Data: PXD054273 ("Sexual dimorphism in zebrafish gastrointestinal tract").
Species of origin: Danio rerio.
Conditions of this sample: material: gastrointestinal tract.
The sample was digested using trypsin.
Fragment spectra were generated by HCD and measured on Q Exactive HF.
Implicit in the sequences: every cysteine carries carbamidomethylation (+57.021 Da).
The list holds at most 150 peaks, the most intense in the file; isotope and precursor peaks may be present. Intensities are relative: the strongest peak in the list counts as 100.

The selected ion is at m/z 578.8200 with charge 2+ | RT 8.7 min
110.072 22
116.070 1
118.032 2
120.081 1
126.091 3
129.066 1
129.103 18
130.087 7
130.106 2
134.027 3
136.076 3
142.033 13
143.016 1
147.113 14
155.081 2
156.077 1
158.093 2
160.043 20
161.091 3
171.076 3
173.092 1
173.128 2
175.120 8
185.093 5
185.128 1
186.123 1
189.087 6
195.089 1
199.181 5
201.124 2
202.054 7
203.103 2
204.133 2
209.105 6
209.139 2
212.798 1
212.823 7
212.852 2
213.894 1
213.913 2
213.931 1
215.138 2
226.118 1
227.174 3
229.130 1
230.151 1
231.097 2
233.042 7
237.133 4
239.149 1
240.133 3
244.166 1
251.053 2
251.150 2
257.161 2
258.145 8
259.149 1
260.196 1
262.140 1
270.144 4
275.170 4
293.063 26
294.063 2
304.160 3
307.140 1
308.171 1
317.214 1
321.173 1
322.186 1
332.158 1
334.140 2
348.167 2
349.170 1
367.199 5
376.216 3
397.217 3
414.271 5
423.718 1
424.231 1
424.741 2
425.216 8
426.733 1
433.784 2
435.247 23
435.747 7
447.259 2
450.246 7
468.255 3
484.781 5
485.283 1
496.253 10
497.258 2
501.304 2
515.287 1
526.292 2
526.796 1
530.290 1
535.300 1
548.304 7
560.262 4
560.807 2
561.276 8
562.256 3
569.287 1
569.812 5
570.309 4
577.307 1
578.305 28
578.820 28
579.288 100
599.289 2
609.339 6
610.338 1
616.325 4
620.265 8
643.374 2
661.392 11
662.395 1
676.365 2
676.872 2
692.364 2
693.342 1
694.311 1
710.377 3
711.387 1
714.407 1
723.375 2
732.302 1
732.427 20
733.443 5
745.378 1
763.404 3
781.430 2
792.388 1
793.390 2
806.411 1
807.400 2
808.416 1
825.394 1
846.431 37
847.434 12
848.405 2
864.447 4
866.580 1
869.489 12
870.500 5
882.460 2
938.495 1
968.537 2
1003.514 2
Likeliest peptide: STVHAITATQK (0.99)
Elemental formula: C49H85N15O17; Theoretical neutral mass: 1155.6248 Da; Precursor mass error: +0.6 ppm; Cleavages seen: 10 of 10; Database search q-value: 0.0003; From protein: Glyceraldehyde-3-phosphate dehydrogenase (gapdh, Q5XJ10); Neutral mass: 1155.625 Da; Specificity: one end was not made by the enzyme; Residues the ladder does not order: none
Labelled peaks: 110.072 (H immonium), 129.103 (y1-H2O), 130.087 (y1-NH3), 130.106 (y1-H2O isotope), 147.113 (y1), 155.081 (internal TA-H2O), 161.091 (a2), 171.076 (b2-H2O), 173.092 (internal TA), 173.128 (internal TV-CO), 185.128 (internal AI), 189.087 (b2), 201.124 (internal TV), 209.105 (internal HA), 209.139 (internal VH-CO), 215.138 (internal IT), 237.133 (internal VH), 257.161 (y2-H2O), 258.145 (y2-NH3), 259.149 (y2-NH3 isotope), 270.144 (b3-H2O), 275.170 (y2), 308.171 (internal VHA), 322.186 (internal HAI), 376.216 (y3), 425.216 (b4), 426.733 (y8-NH3++), 435.247 (y8++), 435.747 (y8++ isotope), 447.259 (y4), 468.255 (a5), 484.781 (y9++), 485.283 (y9++ isotope), 496.253 (b5), 497.258 (b5 isotope), 526.292 (y10-H2O++), 526.796 (y10-H2O++ isotope), 530.290 (y5-H2O), 535.300 (y10++), 548.304 (y5), 569.812 (p-H2O++), 570.309 (p-H2O++ isotope), 578.820 (p++), 609.339 (b6), 610.338 (b6 isotope), 643.374 (y6-H2O), 661.392 (y6), 662.395 (y6 isotope), 692.364 (b7-H2O), 710.377 (b7), 714.407 (y7-H2O), 732.427 (y7), 763.404 (b8-H2O), 781.430 (b8), 864.447 (b9-H2O), 869.489 (y8), 870.500 (y8 isotope), 882.460 (b9)